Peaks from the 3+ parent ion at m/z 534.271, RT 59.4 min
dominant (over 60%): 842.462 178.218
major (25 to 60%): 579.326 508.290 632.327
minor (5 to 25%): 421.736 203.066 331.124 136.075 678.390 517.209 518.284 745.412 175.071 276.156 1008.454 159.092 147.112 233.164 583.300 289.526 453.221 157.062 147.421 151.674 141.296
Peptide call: SDQWK(gg)PLNLEEK
Estimated probability: 0.99
Modified residues: a diglycine remnant of ubiquitin on K5
Formula: C70H109N19O24
Calculated mass: 1599.7893 Da
Backbone bonds with an ion: 9 of 11
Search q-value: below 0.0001
Species: Homo sapiens
Measured neutral mass: 1599.791 Da
Residues whose order the peaks leave open: S1-D2, L9-E10
What each peak is: y1 (147.112); imm. W (159.092); a2 (175.071); b2 (203.066); y2 (276.156); b3 (331.124); y7++ (421.736); b4 (517.209); y4 (518.284); y5 (632.327); y6 (745.412); y7 (842.462)

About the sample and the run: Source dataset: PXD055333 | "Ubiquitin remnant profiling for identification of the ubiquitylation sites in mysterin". The sample was obtained from Homo sapiens. Digestion of the proteins employed trypsin. Tandem mass spectra were obtained on Orbitrap Fusion Lumos by means of HCD fragmentation.